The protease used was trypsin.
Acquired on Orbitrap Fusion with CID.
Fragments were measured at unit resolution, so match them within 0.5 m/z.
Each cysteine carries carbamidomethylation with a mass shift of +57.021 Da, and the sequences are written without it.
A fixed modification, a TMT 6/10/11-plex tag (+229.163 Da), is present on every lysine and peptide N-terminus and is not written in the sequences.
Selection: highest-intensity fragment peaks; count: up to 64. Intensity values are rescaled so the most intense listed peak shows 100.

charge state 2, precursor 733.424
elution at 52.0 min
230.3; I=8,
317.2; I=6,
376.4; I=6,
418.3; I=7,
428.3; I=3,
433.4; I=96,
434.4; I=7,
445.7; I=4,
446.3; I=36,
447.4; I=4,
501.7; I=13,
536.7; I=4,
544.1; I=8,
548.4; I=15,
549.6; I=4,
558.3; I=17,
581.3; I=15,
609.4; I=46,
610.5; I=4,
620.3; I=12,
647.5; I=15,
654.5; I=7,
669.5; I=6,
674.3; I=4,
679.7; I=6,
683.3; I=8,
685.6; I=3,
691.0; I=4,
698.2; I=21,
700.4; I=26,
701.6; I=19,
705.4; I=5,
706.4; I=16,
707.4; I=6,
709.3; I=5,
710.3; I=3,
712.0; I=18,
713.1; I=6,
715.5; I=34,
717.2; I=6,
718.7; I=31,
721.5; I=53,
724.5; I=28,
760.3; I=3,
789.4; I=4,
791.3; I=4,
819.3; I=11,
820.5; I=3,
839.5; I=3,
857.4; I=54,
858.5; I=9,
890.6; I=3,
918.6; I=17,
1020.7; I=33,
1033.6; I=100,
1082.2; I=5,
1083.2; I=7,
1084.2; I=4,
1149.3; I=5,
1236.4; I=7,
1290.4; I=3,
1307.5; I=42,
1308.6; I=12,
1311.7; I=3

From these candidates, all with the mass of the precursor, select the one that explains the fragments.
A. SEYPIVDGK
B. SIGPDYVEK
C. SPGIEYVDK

A = SEYPIVDGK.

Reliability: 90%
Peak identities: b1 317.2, y1 376.4, a2 418.3, b2-H2O 428.3, y2 433.4, y2 M+1 434.4, b2 446.3, b2 M+1 447.4, y3 548.4, a3 581.3, b3 609.4, b3 M+1 610.5, y4 647.5, b4 706.4, b4 M+1 707.4, parent-H2O²⁺ 724.5, y6-H2O 839.5, y6 857.4, y6 M+1 858.5, a6 890.6, b6 918.6, y7 1020.7, b7 1033.6